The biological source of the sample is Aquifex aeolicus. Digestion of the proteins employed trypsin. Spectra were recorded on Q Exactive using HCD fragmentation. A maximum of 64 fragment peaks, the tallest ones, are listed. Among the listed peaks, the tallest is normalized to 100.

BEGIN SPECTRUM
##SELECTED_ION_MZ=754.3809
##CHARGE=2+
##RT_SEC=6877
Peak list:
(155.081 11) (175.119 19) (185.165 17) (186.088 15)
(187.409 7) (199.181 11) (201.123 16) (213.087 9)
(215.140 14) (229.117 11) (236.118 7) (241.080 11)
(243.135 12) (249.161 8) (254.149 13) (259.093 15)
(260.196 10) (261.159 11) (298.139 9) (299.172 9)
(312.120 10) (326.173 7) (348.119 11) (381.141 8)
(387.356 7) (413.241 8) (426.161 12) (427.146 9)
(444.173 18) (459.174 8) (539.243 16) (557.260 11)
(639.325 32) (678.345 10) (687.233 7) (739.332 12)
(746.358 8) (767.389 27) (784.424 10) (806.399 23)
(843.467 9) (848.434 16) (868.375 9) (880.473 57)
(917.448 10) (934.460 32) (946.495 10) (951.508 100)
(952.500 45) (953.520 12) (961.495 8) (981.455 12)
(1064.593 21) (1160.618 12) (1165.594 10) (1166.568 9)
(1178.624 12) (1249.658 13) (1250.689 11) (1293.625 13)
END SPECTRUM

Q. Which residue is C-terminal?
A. Residue: arginine (R).

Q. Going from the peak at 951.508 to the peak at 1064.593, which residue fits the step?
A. Delta = 113.085; match: leucine or isoleucine (L/I) (residue mass 113.084).

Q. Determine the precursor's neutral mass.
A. That works out to 1506.747 Da: (m/z − 1.00728) × 2.

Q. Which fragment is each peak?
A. y1 +R = 175.119, y5 = 639.325, y6 +Q = 767.389, y7 +L = 880.473, y8 +A = 951.508, y9 +I = 1064.593, y10 +N = 1178.624, y11 +A = 1249.658, b2 +EE = 259.093, b4 +AN = 444.173, b5 +I = 557.260, b2-H2O = 241.080, b3-H2O = 312.120, b4-H2O = 426.161, b4-NH3 = 427.146, b5-H2O = 539.243, internal AN = 186.088, internal ANI = 299.172

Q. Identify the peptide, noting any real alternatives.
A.
- EEANIALQGMYLR (99%)